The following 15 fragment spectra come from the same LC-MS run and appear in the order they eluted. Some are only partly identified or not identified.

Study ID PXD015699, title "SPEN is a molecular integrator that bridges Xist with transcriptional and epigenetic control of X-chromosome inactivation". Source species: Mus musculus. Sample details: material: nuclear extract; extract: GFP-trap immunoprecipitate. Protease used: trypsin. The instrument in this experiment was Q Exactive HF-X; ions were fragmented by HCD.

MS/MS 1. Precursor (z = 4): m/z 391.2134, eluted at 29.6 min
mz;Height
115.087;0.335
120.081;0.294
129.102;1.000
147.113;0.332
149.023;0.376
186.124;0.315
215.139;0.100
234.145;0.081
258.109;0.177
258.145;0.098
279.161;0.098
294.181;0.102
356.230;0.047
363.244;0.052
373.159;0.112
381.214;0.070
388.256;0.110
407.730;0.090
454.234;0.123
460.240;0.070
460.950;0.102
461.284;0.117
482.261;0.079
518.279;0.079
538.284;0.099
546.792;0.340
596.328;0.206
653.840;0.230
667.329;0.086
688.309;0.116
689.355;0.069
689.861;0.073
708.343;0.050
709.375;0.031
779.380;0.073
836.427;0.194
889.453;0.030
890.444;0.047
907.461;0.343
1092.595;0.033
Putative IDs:
1. LAADVGKAGAEREFK (99%)
Modifications: none; Chemical formula: C68H112N20O22; Intensity explained: 59%; Protein: ADP/ATP translocase 2 (Slc25a5, P51881); Neutral mass: 1560.824 Da
Peak labels: 120.081 (immonium F), 129.102 (y1-H2O), 147.113 (y1), 258.109 (AAD internal), 294.181 (y2), 356.230 (VGKA internal), 454.234 (y8^2), 518.279 (y9^2), 538.284 (y10-NH3^2), 546.792 (y10^2), 596.328 (y11^2), 653.840 (y12^2), 689.355 (y13^2), 689.861 (y13^2 isotope), 836.427 (y7), 889.453 (y8-H2O), 907.461 (y8)

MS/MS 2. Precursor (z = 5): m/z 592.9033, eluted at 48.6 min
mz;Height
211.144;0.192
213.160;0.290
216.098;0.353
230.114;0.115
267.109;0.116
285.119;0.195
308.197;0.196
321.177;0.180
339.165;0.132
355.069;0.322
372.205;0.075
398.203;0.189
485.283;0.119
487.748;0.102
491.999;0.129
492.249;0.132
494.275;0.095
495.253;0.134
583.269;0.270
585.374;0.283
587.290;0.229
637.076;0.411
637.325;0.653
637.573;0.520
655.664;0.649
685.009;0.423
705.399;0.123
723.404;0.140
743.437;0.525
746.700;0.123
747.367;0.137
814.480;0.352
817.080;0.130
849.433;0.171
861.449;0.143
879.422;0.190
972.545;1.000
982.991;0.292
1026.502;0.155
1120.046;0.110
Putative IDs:
1. NTSLPPLWSPEAERSHSLSQHTAISSK (60%)
Neutral mass: 2959.480 Da
Peak labels: 216.098 (b2), 285.119 (b3-H2O), 308.197 (LPP internal), 321.177 (y3), 372.205 (y7^2), 398.203 (b4-H2O), 494.275 (PPLW internal), 495.253 (b5-H2O), 655.664 (y18^3), 723.404 (b7), 746.700 (y20^3), 982.991 (y18^2), 1026.502 (y19^2)
Likely co-fragmented peptide: LVSAAASPSLIR [z=2] - 213.160 (b2), 585.374 (y5), 743.437 (y7), 814.480 (y8), 972.545 (y10)

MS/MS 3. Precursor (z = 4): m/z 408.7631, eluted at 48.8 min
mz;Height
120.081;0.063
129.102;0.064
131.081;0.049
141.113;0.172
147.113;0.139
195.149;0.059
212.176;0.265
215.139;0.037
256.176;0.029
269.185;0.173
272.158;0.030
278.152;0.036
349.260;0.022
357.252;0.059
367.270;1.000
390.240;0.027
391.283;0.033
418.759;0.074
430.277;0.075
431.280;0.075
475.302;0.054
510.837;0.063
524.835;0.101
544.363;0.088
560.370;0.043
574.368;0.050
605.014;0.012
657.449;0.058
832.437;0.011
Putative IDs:
1. LALRRPEIVVQPLK (90%)
Modifications: none; Chemical formula: C75H134N22O18; Intensity explained: 18%; Protein: MAGUK p55 subfamily member 7 (Mpp7, Q8BVD5); Neutral mass: 1631.023 Da
Peak labels: 129.102 (y1-H2O), 147.113 (y1), 357.252 (y3), 418.759 (b7^2), 475.302 (b8^2), 524.835 (b9^2), 574.368 (b10^2)

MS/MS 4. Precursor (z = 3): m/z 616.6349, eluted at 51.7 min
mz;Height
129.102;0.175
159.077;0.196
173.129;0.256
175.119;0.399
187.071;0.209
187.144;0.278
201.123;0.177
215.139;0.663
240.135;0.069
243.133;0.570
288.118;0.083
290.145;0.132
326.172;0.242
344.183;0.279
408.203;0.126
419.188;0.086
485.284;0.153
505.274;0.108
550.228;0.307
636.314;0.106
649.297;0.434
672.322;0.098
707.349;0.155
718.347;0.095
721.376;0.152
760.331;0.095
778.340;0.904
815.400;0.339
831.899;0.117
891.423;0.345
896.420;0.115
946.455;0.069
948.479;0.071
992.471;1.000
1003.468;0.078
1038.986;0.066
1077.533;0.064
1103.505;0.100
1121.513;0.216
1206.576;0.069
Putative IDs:
1. NSGAGAVLFSEPSAQEQR (60%)
Neutral mass: 1846.883 Da
Peak labels: 175.119 (y1), 408.203 (y7^2), 718.347 (y6), 815.400 (y7)
Likely co-fragmented peptide: VTGEADVEFATHEEAVAAMSKDR [z=4] - 201.123 (b2), 290.145 (y2), 505.274 (y4), 636.314 (y5), 672.322 (b7), 707.349 (y6), 1077.533 (y10), 1206.576 (y11)

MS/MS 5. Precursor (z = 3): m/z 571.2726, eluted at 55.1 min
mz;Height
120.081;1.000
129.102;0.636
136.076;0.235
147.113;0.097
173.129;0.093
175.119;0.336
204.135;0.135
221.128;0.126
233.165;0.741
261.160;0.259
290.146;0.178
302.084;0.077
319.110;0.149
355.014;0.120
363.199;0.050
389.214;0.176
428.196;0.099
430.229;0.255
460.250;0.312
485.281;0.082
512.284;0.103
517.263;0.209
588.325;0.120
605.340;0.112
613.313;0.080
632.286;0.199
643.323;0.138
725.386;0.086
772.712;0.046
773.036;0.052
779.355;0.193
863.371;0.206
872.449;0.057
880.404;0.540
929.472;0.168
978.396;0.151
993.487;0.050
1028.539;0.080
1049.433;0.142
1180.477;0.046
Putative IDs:
1. MGSGTSYVGFHGGLWR (90%)
Modifications: none; Chemical formula: C77H110N22O21S; Intensity explained: 27%; Protein: E3 ubiquitin-protein ligase RNF213 (Rnf213, E9Q555); Neutral mass: 1710.796 Da
Peak labels: 120.081 (immonium F), 136.076 (immonium Y), 175.119 (y1), 363.199 (y6^2), 588.325 (y5), 725.386 (y6), 872.449 (y7), 929.472 (y8), 1028.539 (y9)

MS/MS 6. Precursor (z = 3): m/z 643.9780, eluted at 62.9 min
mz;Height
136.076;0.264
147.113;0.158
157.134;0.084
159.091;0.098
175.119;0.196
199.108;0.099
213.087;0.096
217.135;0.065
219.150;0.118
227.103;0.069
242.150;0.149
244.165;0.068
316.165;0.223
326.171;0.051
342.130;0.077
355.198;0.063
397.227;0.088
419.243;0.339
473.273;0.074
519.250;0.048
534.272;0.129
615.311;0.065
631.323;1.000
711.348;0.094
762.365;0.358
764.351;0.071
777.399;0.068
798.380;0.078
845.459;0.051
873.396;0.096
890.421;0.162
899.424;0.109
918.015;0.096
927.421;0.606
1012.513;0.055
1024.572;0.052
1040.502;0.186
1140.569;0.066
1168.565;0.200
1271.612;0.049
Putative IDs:
1. YVRYESELQMPDIMR (99%)
Modifications: none; Chemical formula: C84H132N22O26S2; Intensity explained: 74%; Protein: N-alpha-acetyltransferase 30 (Naa30, Q8CES0); Neutral mass: 1928.912 Da
Peak labels: 136.076 (immonium Y), 175.119 (y1), 213.087 (PD internal), 242.150 (LQ internal), 316.165 (y5^2), 326.171 (PDI internal), 419.243 (b3), 534.272 (y4), 631.323 (y5), 711.348 (b5), 762.365 (y6), 798.380 (b6), 873.396 (y7-NH3), 890.421 (y7), 899.424 (a7), 927.421 (b7), 1012.513 (a8), 1040.502 (b8), 1140.569 (a9), 1168.565 (b9)

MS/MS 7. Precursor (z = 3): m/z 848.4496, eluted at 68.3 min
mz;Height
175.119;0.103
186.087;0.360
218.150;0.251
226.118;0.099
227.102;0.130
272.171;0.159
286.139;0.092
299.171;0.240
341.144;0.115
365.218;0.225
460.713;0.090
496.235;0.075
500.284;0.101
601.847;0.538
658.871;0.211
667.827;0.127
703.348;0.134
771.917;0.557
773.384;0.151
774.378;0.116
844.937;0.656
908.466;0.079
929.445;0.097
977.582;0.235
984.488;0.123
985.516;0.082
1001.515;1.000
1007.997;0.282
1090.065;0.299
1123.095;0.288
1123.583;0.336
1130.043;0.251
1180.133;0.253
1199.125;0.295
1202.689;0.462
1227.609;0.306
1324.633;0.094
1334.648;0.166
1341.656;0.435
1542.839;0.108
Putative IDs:
1. NALNGIRFDPENPQTLRLEFAK (90%)
Modifications: none; Chemical formula: C113H179N33O34; Intensity explained: 66%; Protein: RNA-binding protein with multiple splicing 2 (Rbpms2, Q8VC52); Neutral mass: 2542.327 Da
Peak labels: 186.087 (b2), 218.150 (y2), 226.118 (PQ internal), 227.102 (PE internal), 299.171 (b3), 341.144 (PEN internal), 365.218 (y3), 601.847 (y10^2), 658.871 (y11^2), 771.917 (y13^2), 977.582 (y8), 984.488 (b9-NH3), 1001.515 (b9), 1090.065 (b19^2), 1123.095 (y19^2), 1199.125 (b21^2), 1202.689 (y10), 1227.609 (b11), 1324.633 (b12-NH3), 1341.656 (b12), 1542.839 (y13)

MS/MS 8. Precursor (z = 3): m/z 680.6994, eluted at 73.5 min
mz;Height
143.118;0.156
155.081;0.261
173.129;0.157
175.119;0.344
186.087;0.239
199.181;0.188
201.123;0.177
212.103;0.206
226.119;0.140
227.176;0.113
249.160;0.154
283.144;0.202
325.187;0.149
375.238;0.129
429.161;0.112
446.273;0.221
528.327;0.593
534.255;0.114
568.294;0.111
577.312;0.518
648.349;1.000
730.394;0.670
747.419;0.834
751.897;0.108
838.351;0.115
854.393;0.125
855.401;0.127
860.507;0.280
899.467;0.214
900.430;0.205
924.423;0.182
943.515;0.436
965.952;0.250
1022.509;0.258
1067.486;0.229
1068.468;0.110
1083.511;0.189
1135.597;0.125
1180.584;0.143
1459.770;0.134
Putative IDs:
1. VNKPEAPSEDLLVAMALSR (90%)
Modifications: none; Chemical formula: C88H150N24O29S; Intensity explained: 51%; Protein: Structure-specific endonuclease subunit SLX4 (Slx4, Q6P1D7); Neutral mass: 2039.076 Da
Peak labels: 173.129 (LS-CO internal), 175.119 (y1), 199.181 (LL-CO internal), 201.123 (LS internal), 227.176 (LL internal), 325.187 (b3-NH3), 375.238 (y3), 429.161 (PSED internal), 446.273 (y4), 534.255 (b10^2), 577.312 (y5), 648.349 (y6), 730.394 (y7-NH3), 747.419 (y7), 860.507 (y8), 1180.584 (b11)

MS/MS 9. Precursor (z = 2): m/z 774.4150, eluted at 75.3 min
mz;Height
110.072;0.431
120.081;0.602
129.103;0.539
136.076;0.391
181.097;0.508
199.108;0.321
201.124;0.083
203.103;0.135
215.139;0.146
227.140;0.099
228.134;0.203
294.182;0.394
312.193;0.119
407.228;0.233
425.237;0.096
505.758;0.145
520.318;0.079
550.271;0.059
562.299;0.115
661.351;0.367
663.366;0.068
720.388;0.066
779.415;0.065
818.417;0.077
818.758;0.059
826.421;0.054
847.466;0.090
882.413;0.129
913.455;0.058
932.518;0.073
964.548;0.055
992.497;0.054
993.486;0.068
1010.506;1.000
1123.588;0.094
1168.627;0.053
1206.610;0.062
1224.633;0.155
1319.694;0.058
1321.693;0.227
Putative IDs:
1. [+42.0106]-ALPTLPSYWSSRK (99%)
Modifications: acetylation on the N-terminus; Chemical formula: C72H110N18O20; Intensity explained: 69%; Protein: Trichoplein keratin filament-binding protein (Tchp, Q3TVW5); Neutral mass: 1546.815 Da
Peak labels: 129.103 (y1-H2O), 136.076 (immonium Y), 181.097 (PT-H2O internal), 199.108 (PT internal), 215.139 (TL internal), 227.140 (b2), 294.182 (LPT-H2O internal), 312.193 (LPT internal), 407.228 (b4-H2O), 425.237 (b4), 505.758 (y8^2), 520.318 (b5-H2O), 562.299 (y9^2), 661.351 (y11^2), 826.421 (y6), 913.455 (y7), 992.497 (y8-H2O), 993.486 (y8-NH3), 1010.506 (y8), 1123.588 (y9), 1224.633 (y10), 1321.693 (y11)

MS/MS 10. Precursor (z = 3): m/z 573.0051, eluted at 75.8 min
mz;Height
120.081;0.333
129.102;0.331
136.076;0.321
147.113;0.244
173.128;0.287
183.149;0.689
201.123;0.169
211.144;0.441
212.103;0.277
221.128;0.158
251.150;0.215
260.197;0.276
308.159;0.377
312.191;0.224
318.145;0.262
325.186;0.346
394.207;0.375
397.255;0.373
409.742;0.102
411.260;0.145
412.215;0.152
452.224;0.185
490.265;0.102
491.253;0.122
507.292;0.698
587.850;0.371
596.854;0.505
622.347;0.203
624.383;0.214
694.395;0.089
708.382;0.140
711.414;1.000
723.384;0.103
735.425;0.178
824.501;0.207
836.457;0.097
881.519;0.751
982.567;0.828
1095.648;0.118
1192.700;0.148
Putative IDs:
1. NPLSLPLTGLSNLHLK (99%)
Modifications: none; Chemical formula: C78H133N21O22; Intensity explained: 82%; Protein: RNA helicase (Ddx19b, Q8BZY3); Neutral mass: 1715.993 Da
Peak labels: 129.102 (y1-H2O), 147.113 (y1), 173.128 (LS-CO internal), 183.149 (PL-CO internal), 201.123 (LS internal), 211.144 (PL internal), 212.103 (b2), 251.150 (LH internal), 260.197 (y2), 308.159 (b3-NH3), 312.191 (PLT internal), 325.186 (b3), 394.207 (b4-H2O), 397.255 (y3), 411.260 (PLSL internal), 412.215 (b4), 452.224 (SNLH internal), 507.292 (b5-H2O), 587.850 (y11-H2O^2), 596.854 (y11^2), 624.383 (y5), 711.414 (y6), 824.501 (y7), 881.519 (y8), 982.567 (y9), 1095.648 (y10), 1192.700 (y11)

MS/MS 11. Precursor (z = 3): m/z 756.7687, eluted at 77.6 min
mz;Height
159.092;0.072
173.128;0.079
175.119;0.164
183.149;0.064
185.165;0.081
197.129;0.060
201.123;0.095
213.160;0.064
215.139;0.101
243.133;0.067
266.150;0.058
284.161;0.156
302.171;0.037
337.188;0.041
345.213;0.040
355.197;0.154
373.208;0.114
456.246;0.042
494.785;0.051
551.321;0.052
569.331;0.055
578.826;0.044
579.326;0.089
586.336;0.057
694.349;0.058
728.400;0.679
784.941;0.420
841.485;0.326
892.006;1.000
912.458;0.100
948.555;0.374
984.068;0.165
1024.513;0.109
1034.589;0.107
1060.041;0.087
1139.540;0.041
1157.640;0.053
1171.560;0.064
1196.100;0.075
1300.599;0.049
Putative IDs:
1. LSTAITLLPLEEGRTVIGSAAR (90%)
Modifications: none; Chemical formula: C99H174N28O32; Intensity explained: 76%; Protein: Pleckstrin homology-like domain family B member 1 (Phldb1, Q6PDH0); Neutral mass: 2267.284 Da
Peak labels: 173.128 (a2), 175.119 (y1), 197.129 (IT-H2O internal), 201.123 (b2), 215.139 (IT internal), 243.133 (LE internal), 284.161 (b3-H2O), 302.171 (b3), 345.213 (a4), 355.197 (b4-H2O), 373.208 (b4), 569.331 (b6-H2O), 728.400 (y14^2), 784.941 (y15^2), 841.485 (y16^2), 892.006 (y17^2), 948.555 (y18^2), 984.068 (y19^2), 1034.589 (y20^2)
Likely co-fragmented peptide: VLEGMAFAGFVSER [z=2] - 213.160 (b2), 694.349 (y6), 912.458 (y8), 1171.560 (y11), 1300.599 (y12)

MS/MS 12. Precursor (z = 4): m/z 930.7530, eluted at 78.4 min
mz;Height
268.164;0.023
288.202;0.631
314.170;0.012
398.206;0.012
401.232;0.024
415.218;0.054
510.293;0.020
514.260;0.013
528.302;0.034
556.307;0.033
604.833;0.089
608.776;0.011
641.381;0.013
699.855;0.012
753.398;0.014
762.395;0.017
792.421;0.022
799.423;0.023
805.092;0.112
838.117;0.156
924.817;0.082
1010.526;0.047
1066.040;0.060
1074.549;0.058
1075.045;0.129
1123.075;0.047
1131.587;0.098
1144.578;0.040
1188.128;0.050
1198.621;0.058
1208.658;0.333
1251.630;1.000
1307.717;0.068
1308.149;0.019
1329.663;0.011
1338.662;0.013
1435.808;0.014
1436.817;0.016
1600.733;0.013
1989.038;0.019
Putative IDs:
1. KPGDLSDELRISLGMPVGPNAHKVPPPWLIAMQR (60%)
Neutral mass: 3718.983 Da
Peak labels: 398.206 (b4), 514.260 (DELR internal), 556.307 (y9^2), 604.833 (y10^2), 762.395 (b22^3), 805.092 (b23^3), 838.117 (b24^3), 1066.040 (b21-NH3^2), 1074.549 (b21^2), 1075.045 (b21^2 isotope), 1198.621 (b23-NH3^2), 1208.658 (y10), 1307.717 (y11), 1435.808 (y12), 1436.817 (y12 isotope)

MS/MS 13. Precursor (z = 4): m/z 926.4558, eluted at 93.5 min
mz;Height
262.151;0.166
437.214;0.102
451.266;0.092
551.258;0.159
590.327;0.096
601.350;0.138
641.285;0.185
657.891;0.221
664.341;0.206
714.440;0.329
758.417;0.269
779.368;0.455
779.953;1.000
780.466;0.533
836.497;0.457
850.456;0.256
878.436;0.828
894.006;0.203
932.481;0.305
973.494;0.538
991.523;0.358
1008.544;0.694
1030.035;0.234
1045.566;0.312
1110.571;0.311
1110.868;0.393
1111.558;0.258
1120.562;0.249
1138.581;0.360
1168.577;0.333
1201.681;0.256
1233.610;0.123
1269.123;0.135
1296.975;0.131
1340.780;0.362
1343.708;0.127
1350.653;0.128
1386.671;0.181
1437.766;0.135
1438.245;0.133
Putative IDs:
1. SLPYDDKLAYAEDYIMDEEHSRLVGLLDLYR (90%)
Modifications: none; Chemical formula: C166H252N40O54S; Intensity explained: 18%; Protein: Steroid hormone receptor ERR2 (Esrrb, Q61539); Neutral mass: 3701.794 Da
Peak labels: 451.266 (y3), 850.456 (y14^2), 932.481 (b8), 973.494 (y16^2), 1030.035 (y17^2), 1111.558 (y18^2), 1233.610 (y20^2), 1269.123 (y21^2), 1350.653 (y22^2)

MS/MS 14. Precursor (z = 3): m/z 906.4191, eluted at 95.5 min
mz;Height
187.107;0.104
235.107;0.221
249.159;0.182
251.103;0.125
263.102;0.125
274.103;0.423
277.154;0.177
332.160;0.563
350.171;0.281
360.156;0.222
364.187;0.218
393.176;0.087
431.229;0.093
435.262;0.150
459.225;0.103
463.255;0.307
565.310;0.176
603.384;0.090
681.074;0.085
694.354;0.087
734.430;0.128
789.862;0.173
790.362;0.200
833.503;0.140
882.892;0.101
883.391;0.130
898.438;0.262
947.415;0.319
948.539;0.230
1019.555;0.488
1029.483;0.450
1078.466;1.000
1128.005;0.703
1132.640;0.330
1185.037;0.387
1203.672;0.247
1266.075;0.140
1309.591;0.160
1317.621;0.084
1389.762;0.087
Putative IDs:
1. VSYLVFDEADRMFDMGFEYQVR (99%)
Modifications: none; Chemical formula: C123H177N29O37S2; Intensity explained: 66%; Protein: ATP-dependent RNA helicase DDX42 (Ddx42, Q810A7); Neutral mass: 2716.235 Da
Peak labels: 187.107 (b2), 235.107 (FD-CO internal), 249.159 (YL-CO internal), 251.103 (SY internal), 263.102 (FD internal), 277.154 (YL internal), 332.160 (b3-H2O), 350.171 (b3), 364.187 (SYL internal), 435.262 (a4), 463.255 (b4), 565.310 (y4), 694.354 (y5), 789.862 (y12^2), 790.362 (y12^2 isotope), 882.892 (y14^2), 883.391 (y14^2 isotope), 898.438 (y7), 947.415 (y15^2), 1029.483 (y8), 1078.466 (y17^2), 1128.005 (y18^2), 1266.075 (y20^2), 1309.591 (y21^2)

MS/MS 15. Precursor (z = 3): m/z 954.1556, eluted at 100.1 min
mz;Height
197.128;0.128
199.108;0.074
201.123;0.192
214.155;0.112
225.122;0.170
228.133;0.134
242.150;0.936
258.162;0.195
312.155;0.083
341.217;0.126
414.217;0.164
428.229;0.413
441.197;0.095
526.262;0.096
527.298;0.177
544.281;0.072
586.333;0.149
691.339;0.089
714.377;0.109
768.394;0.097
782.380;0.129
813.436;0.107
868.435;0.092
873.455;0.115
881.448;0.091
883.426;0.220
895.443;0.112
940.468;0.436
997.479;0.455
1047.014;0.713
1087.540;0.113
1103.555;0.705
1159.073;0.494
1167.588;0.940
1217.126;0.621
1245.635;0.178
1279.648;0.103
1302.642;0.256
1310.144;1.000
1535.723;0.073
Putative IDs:
1. LQWVQLVDLTEIYGDRLYETSYR (90%)
Modifications: none; Chemical formula: C131H198N32O40; Intensity explained: 62%; Protein: General transcription factor 3C polypeptide 4 (Gtf3c4, Q8BMQ2); Neutral mass: 2859.445 Da
Peak labels: 214.155 (a2), 225.122 (b2-NH3), 228.133 (VQ internal), 242.150 (b2), 341.217 (VQL internal), 414.217 (QWV internal), 428.229 (b3), 526.262 (y4), 527.298 (b4), 544.281 (y8^2), 883.426 (y14^2), 997.479 (y16^2), 1047.014 (y17^2), 1103.555 (y18^2), 1159.073 (y19-NH3^2), 1167.588 (y19^2), 1217.126 (y20^2)